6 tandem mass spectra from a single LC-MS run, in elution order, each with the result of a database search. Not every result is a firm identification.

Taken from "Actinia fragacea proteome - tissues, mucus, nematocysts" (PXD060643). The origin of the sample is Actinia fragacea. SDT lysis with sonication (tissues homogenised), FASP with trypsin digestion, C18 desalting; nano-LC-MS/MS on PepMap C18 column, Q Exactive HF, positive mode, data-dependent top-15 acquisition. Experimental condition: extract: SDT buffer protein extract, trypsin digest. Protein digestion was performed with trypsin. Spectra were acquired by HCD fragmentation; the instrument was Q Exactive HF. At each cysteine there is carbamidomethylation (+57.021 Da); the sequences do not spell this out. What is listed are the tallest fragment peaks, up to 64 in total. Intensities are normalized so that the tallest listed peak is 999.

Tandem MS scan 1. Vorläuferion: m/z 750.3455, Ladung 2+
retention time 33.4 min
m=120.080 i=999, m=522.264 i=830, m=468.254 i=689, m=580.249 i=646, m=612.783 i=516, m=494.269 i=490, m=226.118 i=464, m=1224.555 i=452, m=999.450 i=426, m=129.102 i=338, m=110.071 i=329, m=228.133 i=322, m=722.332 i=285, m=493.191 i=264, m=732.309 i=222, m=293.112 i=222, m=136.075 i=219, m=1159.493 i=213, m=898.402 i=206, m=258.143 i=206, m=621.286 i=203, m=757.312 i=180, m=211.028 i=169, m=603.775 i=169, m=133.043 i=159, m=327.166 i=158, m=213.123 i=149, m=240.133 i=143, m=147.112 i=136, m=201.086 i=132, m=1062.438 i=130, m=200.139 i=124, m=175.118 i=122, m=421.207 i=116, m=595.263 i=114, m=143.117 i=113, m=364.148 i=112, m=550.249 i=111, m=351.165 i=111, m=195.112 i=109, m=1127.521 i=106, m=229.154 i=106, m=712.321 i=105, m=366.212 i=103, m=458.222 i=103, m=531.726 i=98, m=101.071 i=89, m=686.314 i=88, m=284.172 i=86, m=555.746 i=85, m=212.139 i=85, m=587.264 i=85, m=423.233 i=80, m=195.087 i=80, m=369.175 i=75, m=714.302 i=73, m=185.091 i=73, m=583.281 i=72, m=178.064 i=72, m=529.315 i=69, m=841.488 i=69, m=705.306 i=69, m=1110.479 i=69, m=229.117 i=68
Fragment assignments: a2 (101.071) | H immonium (110.071) | F immonium (120.080) | y1-H2O (129.102) | y1 (147.112) | y2 (284.172) | int. PQT (327.166) | y4 (468.254) | y9-NH3++ (555.746) | y5 (583.281) | y10-H2O++ (603.775) | y10++ (612.783) | y11++ (686.314) | y6 (712.321) | int. PQTWED (757.312) | y7 (898.402) | y8 (999.450) | y9-NH3 (1110.479) | y10 (1224.555)
Candidates: {"GAFPQTWEDPSHK": "99%"}

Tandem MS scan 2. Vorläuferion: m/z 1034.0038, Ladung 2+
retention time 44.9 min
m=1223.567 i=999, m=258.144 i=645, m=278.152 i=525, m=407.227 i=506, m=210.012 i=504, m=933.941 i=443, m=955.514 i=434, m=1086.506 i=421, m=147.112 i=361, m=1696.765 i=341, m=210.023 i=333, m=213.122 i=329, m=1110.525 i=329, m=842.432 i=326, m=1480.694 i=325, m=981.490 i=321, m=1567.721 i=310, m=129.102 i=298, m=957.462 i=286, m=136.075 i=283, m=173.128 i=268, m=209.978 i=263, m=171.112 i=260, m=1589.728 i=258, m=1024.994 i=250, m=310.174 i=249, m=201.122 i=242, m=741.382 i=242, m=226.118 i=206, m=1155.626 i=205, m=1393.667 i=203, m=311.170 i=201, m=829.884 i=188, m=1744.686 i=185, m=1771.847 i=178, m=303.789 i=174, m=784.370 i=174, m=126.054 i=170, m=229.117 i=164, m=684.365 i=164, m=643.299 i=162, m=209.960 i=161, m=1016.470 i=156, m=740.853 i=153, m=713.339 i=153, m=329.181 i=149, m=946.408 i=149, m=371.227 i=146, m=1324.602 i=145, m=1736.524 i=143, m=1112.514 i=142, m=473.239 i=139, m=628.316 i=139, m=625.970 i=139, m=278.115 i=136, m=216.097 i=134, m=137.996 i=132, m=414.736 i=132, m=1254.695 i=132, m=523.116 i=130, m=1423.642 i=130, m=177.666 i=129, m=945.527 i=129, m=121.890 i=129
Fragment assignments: y1-H2O (129.102) | Y immonium (136.075) | y1 (147.112) | int. LG (171.112) | a2 (173.128) | b2 (201.122) | b3 (258.144) | y2 (278.152) | b4 (371.227) | b8-H2O (713.339) | y13++ (740.853) | y14++ (784.370) | b16-H2O++ (829.884) | y17++ (933.941) | y8 (957.462) | b10 (981.490) | prec-H2O++ (1024.994) | y9 (1086.506) | b11 (1110.525) | y10 (1223.567) | y12 (1393.667) | y13 (1480.694) | y14 (1567.721) | b15 (1589.728) | y15 (1696.765) | b17-H2O (1771.847)
Candidates: {"SLGLESSGIHETTYNSIMK": "99%"}

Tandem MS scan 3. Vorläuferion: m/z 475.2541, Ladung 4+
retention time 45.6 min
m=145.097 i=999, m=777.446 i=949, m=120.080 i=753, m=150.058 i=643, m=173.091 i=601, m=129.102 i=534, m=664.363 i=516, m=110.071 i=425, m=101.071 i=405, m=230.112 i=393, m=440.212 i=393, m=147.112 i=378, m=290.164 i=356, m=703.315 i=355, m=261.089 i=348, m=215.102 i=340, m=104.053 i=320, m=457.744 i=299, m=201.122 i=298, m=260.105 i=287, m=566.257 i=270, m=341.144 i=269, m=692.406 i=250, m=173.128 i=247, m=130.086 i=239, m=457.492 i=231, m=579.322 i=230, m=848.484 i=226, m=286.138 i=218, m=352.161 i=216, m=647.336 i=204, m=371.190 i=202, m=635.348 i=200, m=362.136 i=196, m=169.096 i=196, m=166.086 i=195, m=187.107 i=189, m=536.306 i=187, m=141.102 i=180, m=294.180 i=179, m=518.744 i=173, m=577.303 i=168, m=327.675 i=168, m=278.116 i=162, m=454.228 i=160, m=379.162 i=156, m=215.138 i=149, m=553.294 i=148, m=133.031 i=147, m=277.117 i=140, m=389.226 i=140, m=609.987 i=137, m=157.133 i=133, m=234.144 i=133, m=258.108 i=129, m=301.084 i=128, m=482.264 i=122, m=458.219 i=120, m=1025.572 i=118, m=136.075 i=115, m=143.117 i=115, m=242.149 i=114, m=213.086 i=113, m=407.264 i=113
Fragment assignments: M immonium (104.053) | H immonium (110.071) | F immonium (120.080) | y1-H2O (129.102) | y1-NH3 (130.086) | a2 (141.102) | y1 (147.112) | b2 (169.096) | y2 (234.144) | y6++ (352.161) | y16++++ (457.492) | y16++++ 13C (457.744) | y9++ (518.744) | y5 (566.257) | y15+++ (577.303) | int. PIRPD[Methyl]V (692.406) | y6 (703.315)
Candidates: {"APIRPD[Methyl]VVSFVHSNMSK": "25%", "APIR[Methyl]PDVVSFVHSNMSK": "15%"}
The fragments leave the site open.

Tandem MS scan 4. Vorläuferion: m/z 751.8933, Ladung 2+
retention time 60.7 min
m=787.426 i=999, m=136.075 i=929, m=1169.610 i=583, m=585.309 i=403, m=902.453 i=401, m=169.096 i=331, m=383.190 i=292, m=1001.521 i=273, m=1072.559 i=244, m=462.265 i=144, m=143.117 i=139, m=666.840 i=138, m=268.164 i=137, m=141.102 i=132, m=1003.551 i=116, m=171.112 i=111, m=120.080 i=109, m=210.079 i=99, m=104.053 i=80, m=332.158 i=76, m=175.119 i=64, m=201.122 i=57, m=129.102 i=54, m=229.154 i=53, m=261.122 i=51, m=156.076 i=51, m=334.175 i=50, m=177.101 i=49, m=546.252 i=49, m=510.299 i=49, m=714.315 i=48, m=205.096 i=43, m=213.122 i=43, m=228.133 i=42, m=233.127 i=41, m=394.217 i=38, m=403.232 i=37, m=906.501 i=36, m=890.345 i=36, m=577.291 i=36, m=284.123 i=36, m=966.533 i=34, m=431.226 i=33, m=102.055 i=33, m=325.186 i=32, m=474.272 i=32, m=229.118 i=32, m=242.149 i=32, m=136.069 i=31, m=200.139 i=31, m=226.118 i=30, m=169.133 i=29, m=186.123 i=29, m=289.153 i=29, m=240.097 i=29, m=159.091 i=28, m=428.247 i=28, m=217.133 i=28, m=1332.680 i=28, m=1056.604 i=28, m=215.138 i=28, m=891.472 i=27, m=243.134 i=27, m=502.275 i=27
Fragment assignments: Y immonium (136.075) | int. PA-CO (141.102) | a2 (143.117) | int. PA (169.096) | b2 (171.112) | y1 (175.119) | int. SI (201.122) | int. LD (229.118) | int. YP-CO (233.127) | int. YP (261.122) | int. PAV (268.164) | int. YPA (332.158) | b3 (334.175) | int. PAVD (383.190) | y7++ (394.217) | a4 (403.232) | b4 (431.226) | y4 (462.265) | y5 (577.291) | y11++ (585.309) | y12++ (666.840) | y7 (787.426) | y8 (902.453) | y9 (1001.521) | y10 (1072.559) | y11 (1169.610) | y12 (1332.680)
Candidates: {"GIYPAVDPLDSISR": "99%"}

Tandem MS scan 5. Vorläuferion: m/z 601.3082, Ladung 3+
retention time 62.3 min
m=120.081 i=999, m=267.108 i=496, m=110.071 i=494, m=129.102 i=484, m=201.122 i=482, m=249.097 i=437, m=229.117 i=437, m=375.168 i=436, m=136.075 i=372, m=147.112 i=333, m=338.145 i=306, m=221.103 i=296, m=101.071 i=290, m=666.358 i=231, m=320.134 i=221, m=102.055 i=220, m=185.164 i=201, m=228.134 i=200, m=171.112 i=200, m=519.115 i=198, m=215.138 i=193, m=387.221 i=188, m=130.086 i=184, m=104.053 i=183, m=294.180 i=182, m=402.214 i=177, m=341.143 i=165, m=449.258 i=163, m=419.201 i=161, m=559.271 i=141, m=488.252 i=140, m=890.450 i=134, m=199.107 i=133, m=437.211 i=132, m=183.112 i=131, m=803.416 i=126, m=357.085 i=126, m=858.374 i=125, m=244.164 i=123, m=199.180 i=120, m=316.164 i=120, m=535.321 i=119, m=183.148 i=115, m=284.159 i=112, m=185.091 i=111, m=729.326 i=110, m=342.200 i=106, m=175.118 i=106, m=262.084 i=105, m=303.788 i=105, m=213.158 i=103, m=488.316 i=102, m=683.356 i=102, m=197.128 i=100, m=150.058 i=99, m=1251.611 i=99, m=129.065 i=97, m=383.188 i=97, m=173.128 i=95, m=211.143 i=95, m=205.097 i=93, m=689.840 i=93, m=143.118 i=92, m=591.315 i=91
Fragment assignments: Q immonium (101.071) | a1 (102.055) | M immonium (104.053) | H immonium (110.071) | F immonium (120.081) | y1-H2O (129.102) | y1-NH3 (130.086) | int. AV-CO (143.118) | y1 (147.112) | int. AV (171.112) | int. VI-CO (185.164) | int. VI (213.158) | b2-H2O (249.097) | b2 (267.108) | y2 (294.180) | b3-H2O (320.134) | b3 (338.145) | y6++ (402.214) | b4-H2O (419.201) | b4 (437.211) | y4 (535.321) | b10-H2O++ (559.271) | y5 (666.358) | y6 (803.416) | y7 (890.450) | y10 (1251.611)
Candidates: {"EHAVIFDVSHMLQFK selected as M+1": "99%"}

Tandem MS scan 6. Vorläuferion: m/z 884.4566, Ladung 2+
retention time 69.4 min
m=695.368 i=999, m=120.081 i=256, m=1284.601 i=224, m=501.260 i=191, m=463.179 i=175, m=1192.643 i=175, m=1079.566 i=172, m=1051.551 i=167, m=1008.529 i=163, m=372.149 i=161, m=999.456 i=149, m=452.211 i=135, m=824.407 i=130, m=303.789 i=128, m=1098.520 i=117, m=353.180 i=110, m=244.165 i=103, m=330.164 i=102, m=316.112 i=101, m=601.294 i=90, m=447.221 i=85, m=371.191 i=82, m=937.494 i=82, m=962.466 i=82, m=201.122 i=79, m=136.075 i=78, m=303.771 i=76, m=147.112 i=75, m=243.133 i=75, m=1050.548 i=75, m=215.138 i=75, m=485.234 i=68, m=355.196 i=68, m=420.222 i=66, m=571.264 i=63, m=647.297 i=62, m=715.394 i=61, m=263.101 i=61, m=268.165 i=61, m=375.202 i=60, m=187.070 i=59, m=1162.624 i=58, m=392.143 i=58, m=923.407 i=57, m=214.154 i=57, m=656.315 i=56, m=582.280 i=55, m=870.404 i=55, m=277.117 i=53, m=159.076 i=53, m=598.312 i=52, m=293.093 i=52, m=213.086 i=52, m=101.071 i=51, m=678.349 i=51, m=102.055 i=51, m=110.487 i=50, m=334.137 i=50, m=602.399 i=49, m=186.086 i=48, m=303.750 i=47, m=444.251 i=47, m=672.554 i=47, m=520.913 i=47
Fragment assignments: Q immonium (101.071) | E immonium (102.055) | F immonium (120.081) | y1 (147.112) | int. LE-CO (215.138) | int. LE (243.133) | y2 (244.165) | b2 (263.101) | int. DEA (316.112) | y3-NH3 (355.196) | b3 (392.143) | int. PPEQ (452.211) | b4 (463.179) | y4 (501.260) | y5 (598.312) | y6 (695.368) | y7 (824.407) | y8 (937.494) | y9 (1008.529) | y10 (1079.566) | y11 (1192.643)
Candidates: {"FDEAILAALEPPEQPK": "99%"}